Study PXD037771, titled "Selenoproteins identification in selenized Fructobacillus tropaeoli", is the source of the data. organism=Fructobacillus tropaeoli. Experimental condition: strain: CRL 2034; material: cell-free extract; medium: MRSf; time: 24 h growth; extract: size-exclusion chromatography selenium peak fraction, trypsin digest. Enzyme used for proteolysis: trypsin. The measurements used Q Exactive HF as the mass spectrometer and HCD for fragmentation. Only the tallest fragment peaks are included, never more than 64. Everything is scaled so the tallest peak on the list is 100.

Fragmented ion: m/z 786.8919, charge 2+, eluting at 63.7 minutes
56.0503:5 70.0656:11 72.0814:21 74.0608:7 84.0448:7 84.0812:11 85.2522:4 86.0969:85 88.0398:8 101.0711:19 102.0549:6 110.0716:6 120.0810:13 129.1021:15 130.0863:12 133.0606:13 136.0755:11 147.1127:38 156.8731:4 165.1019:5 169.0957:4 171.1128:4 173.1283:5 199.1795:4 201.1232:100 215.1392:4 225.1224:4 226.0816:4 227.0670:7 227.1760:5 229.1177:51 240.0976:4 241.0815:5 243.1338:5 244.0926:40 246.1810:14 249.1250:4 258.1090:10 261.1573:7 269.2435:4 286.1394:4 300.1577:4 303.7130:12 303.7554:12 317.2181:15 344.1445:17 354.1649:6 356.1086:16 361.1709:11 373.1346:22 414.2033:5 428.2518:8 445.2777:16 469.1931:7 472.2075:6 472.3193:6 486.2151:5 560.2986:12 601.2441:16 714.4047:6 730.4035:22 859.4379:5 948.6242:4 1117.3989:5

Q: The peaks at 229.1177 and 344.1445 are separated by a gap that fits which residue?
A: Gap 115.0268: aspartate (D), residue mass 115.0269.

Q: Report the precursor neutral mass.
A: The neutral mass is 1571.769 Da, from (m/z − 1.00728) × 2.

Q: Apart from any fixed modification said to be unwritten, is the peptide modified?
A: None.

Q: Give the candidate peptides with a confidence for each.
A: DLDQELEGLDQAVK, 99%

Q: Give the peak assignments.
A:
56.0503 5 none
70.0656 11 none
72.0814 21 V immonium
74.0608 7 none
84.0448 7 E-H2O immonium
84.0812 11 K-NH3 immonium
85.2522 4 none
86.0969 85 L/I immonium
88.0398 8 a1
101.0711 19 Q immonium
102.0549 6 E immonium
110.0716 6 none
120.0810 13 none
129.1021 15 y1-H2O
130.0863 12 y1-NH3
133.0606 13 none
136.0755 11 none
147.1127 38 y1
156.8731 4 none
165.1019 5 none
169.0957 4 none
171.1128 4 int. GL
173.1283 5 none
199.1795 4 none
201.1232 100 a2
215.1392 4 int. EL-CO
225.1224 4 int. EL-H2O
226.0816 4 none
227.0670 7 none
227.1760 5 none
229.1177 51 b2
240.0976 4 int. QE-H2O
241.0815 5 none
243.1338 5 int. EL
244.0926 40 int. DQ
246.1810 14 y2
249.1250 4 none
258.1090 10 int. QE
261.1573 7 none
269.2435 4 none
286.1394 4 int. GLD
300.1577 4 none
303.7130 12 none
303.7554 12 none
317.2181 15 y3
344.1445 17 b3
354.1649 6 none
356.1086 16 none
361.1709 11 none
373.1346 22 int. DQE
414.2033 5 none
428.2518 8 y4-NH3
445.2777 16 y4
469.1931 7 none
472.2075 6 b4
472.3193 6 none
486.2151 5 int. LDQE
560.2986 12 y5
601.2441 16 b5
714.4047 6 none
730.4035 22 y7
859.4379 5 none
948.6242 4 none
1117.3989 5 none

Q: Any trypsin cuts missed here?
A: No missed sites.

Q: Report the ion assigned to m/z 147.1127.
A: The peak at m/z 147.1127 is assigned to y1, which represents the last residue (K), charge 1+.